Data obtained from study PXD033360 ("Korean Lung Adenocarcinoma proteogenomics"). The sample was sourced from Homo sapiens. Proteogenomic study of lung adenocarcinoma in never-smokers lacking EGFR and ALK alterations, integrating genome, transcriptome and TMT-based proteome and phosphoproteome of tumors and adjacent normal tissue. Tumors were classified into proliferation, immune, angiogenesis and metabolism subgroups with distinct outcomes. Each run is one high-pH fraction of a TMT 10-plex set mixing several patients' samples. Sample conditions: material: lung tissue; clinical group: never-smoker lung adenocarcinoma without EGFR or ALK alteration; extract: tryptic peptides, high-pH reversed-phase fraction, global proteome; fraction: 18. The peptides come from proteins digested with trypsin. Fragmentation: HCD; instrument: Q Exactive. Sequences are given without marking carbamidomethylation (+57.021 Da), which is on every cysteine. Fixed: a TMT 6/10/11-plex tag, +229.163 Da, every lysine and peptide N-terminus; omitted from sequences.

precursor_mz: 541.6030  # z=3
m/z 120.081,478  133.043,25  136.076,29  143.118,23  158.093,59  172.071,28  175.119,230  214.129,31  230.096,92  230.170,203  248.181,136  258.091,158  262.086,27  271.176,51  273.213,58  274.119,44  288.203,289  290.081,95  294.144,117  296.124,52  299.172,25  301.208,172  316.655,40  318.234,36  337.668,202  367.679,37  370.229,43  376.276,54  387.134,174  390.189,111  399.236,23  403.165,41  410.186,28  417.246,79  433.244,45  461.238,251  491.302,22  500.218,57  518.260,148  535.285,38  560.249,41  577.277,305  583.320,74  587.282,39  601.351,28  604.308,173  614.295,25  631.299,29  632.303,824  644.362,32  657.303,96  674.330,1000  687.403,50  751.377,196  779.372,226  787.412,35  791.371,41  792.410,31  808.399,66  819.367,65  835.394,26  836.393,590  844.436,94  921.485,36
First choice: ACGNFGIPCELR
Assignment confidence: 99%
Molecular formula: C66[13C]4H112N19[15N]O20S2; Bond coverage: 11 of 11; From protein: Bifunctional phosphoribosylaminoimidazole carboxylase/phosphoribosylaminoimidazole succinocarboxamide synthetase (PAICS, P22234); Position in protein: 287-298; Measured neutral mass: 1621.787 Da; Order taken from the database: none
Fragment matches: 674.33 -> y5; 632.30 -> b4; 836.39 -> b6; 120.08 -> F immonium; 577.28 -> y4; 288.20 -> y2; 461.24 -> b2; 175.12 -> y1; 779.37 -> b5; 230.17 -> whole tag; 337.67 -> y5^2+; 751.38 -> a5; 387.13 -> internal PCE; 604.31 -> a4; 301.21 -> b1; 258.09 -> internal PC; 518.26 -> b3; 657.30 -> y5-17; 290.08 -> internal CE; 844.44 -> y7; 230.10 -> internal PC-28; 417.25 -> y3; 808.40 -> a6; 819.37 -> b6-17; 158.09 -> y1-17; 273.21 -> a1; 500.22 -> internal IPCE; 271.18 -> y2-17; 433.24 -> a2; 403.17 -> internal CEL; 560.25 -> y4-17; 787.41 -> y6; 172.07 -> internal GN; 262.09 -> internal CE-28; 614.30 -> b4-18; 133.04 -> C(cam) immonium; 399.24 -> y3-18